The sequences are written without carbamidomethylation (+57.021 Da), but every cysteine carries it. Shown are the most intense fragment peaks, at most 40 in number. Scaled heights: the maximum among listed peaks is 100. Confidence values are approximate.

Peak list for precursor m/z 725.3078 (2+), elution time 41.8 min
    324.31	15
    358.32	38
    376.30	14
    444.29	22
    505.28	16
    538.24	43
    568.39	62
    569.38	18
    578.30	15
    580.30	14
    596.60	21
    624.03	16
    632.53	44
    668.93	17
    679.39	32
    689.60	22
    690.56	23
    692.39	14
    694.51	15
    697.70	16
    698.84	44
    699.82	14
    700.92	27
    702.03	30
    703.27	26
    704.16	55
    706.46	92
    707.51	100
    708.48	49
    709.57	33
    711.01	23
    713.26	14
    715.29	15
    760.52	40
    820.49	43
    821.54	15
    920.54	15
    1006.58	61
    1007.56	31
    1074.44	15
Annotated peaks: none made
Best hit: no reliable match
Observed mass: 1448.601 Da

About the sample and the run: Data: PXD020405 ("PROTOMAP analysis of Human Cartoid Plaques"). Source species: Homo sapiens. The sample: material: carotid atherosclerotic plaque tissue; clinical group: carotid atherosclerosis; method: SDS-PAGE in-gel tryptic digest, label-free LC-MS/MS; fraction: gel band 1. The proteins had been digested by trypsin. Peptide fragmentation: CID. MS2 resolution: low (0.5 m/z tolerance).